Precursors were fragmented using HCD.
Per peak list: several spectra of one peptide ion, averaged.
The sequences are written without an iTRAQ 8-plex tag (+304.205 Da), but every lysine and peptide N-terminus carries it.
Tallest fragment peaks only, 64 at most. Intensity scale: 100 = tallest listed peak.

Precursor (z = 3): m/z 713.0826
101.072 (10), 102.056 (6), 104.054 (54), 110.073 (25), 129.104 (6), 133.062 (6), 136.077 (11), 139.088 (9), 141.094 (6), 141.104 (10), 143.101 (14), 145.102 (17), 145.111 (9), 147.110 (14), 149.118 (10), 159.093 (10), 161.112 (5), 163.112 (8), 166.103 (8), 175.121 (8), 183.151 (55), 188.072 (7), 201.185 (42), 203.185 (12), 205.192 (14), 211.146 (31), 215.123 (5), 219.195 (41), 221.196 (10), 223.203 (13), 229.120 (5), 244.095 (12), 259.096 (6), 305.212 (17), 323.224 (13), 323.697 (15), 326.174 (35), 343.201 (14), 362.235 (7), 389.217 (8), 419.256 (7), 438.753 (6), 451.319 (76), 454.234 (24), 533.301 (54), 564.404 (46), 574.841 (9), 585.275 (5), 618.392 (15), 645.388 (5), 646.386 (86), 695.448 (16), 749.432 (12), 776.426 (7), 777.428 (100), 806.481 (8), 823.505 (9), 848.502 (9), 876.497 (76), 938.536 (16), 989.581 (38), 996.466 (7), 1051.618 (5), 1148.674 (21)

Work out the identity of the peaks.
mz,ion
451.319,y1
564.404,y2
695.448,y3
823.505,y4
938.536,y5
1051.618,y6
1148.674,y7
574.841,y7²⁺
362.235,b1
419.256,b2
533.301,b3
646.386,b4
777.428,b5
876.497,b6
989.581,b7
806.481,y4-NH3
618.392,a4
749.432,a5
848.502,a6
183.151,int. LP-CO
211.146,int. LP
229.120,int. LD
244.095,int. DQ
326.174,int. PLD
454.234,int. PLDQ
585.275,int. PLDQM
101.072,Q immonium
104.054,M immonium
305.212,whole tag

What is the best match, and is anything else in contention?
GGNLMVLPLDQMLK (very high, 99%)

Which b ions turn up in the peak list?
b1, b2, b3, b4, b5, b6 and b7.

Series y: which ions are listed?
y1, y2, y3, y4, y5, y6 and y7.